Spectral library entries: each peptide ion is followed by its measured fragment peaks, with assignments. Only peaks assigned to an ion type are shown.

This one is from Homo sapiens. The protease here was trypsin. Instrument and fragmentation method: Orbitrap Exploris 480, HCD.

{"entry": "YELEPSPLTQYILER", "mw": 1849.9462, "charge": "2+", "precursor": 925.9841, "mz": [136.0759, 157.0976, 175.1192, 183.1495, 185.0925, 187.1450, 197.1286, 199.1805, 211.1444, 215.1395, 225.1234, 227.1757, 243.1337, 265.1181, 293.1134, 406.1984, 417.2456, 507.2489, 535.2426, 557.8175, 566.8204, 610.3392, 658.8635, 693.3839, 821.4571, 922.4990, 1035.5856, 1132.6348, 1219.6687, 1298.7141, 1299.6902, 1316.7212, 1427.7382, 1445.7572, 1558.8402], "RelativeIntensity": [32.15, 3.93, 17.19, 7.67, 6.23, 3.00, 4.52, 9.02, 4.71, 9.05, 3.56, 4.17, 11.41, 22.30, 65.14, 17.59, 5.07, 2.43, 4.50, 2.59, 11.94, 3.22, 5.15, 3.92, 5.63, 14.04, 4.24, 23.05, 10.28, 3.16, 4.16, 100.00, 3.84, 9.36, 5.33], "annotation": ["Y immonium", "internal PS-CO", "y(1)", "internal PL-CO", "internal PS", "internal LT-CO", "internal LT-H2O", "internal IL-CO", "internal PL", "internal LT", "internal EL-H2O", "internal IL", "internal EL", "a(2)", "b(2)", "b(3)", "y(3)", "a(4)", "b(4)", "y(9)-H2O(2+)", "y(9)(2+)", "y(10)(2+)", "y(11)(2+)", "y(5)", "y(6)", "y(7)", "y(8)", "y(9)", "y(10)", "y(11)-H2O", "y(11)-NH3", "y(11)", "y(12)-H2O", "y(12)", "y(13)"]}
Confidence in the match: 0.99

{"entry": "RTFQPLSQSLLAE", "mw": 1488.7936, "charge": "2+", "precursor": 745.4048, "mz": [120.0809, 148.0609, 219.0976, 372.2121, 514.2700, 523.2756, 533.2832, 570.8118, 743.4174, 830.4502, 958.5138, 1027.5316, 1045.5420, 1130.6302, 1158.6241, 1271.7101], "RelativeIntensity": [100.00, 36.89, 51.53, 12.53, 58.59, 47.15, 64.45, 12.69, 41.93, 34.97, 15.93, 56.81, 62.01, 46.86, 92.24, 24.46], "annotation": ["F immonium", "y(1)", "y(2)", "b(6)(2+)", "b(9)-H2O(2+)", "b(9)(2+)", "b(4)", "b(10)-H2O(2+)", "b(6)", "b(7)", "b(8)", "b(9)-H2O", "b(9)", "a(10)", "b(10)", "b(11)"]}
Confidence in the match: 0.99

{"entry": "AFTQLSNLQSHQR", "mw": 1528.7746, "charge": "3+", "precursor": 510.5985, "mz": [120.0808, 173.1284, 175.1187, 191.1179, 201.1230, 202.0824, 202.1192, 212.1035, 214.1554, 219.1128, 220.6216, 221.1278, 230.1134, 242.1497, 249.1230, 264.1369, 286.1513, 297.1564, 302.1485, 303.1779, 315.1659, 319.6552, 320.1577, 343.1978, 384.7080, 423.2099, 433.2207, 440.2360, 441.7305, 476.2383, 476.7316, 485.2454, 527.2673, 533.2782, 541.7881, 596.8137, 597.3085, 605.8167, 630.3203, 637.3210, 638.3000, 647.3333, 647.8302, 655.3259, 744.3651, 751.3858, 768.4095, 865.4285, 882.4535, 951.4781, 952.4666, 969.4844, 1065.5455, 1082.5684], "RelativeIntensity": [100.00, 4.02, 13.32, 75.10, 3.34, 9.56, 2.49, 7.09, 6.56, 25.10, 2.17, 4.30, 39.33, 3.13, 2.79, 2.94, 2.33, 1.80, 3.31, 13.02, 6.66, 2.82, 4.58, 4.42, 6.15, 1.78, 2.55, 12.30, 6.37, 1.77, 5.86, 19.49, 42.19, 4.95, 20.67, 8.61, 17.98, 2.95, 2.86, 3.25, 8.37, 2.06, 3.23, 36.91, 3.18, 2.21, 15.69, 3.18, 14.37, 1.70, 5.54, 36.89, 2.60, 20.35], "annotation": ["F immonium", "internal LS-CO", "y(1)", "a(2)", "internal LS", "internal SN", "internal TQ-CO", "internal TQ-H2O", "internal QL-CO", "b(2)", "y(3)(2+)", "internal FT-CO", "internal TQ", "internal QL", "internal FT", "y(4)(2+)", "y(2)-NH3", "internal LSN-H2O", "b(3)-H2O", "y(2)", "internal LSN", "y(5)-NH3(2+)", "b(3)", "internal TQL", "y(6)(2+)", "y(3)-NH3", "y(7)-NH3(2+)", "y(3)", "y(7)(2+)", "y(8)-H2O(2+)", "y(8)-NH3(2+)", "y(8)(2+)", "y(4)", "y(9)-NH3(2+)", "y(9)(2+)", "y(10)-H2O(2+)", "y(10)-NH3(2+)", "y(10)(2+)", "b(6)-H2O", "y(5)-H2O", "y(5)-NH3", "y(11)-H2O(2+)", "y(11)-NH3(2+)", "y(5)", "b(7)-H2O", "y(6)-NH3", "y(6)", "y(7)-NH3", "y(7)", "y(8)-H2O", "y(8)-NH3", "y(8)", "y(9)-NH3", "y(9)"]}
Confidence in the match: 0.99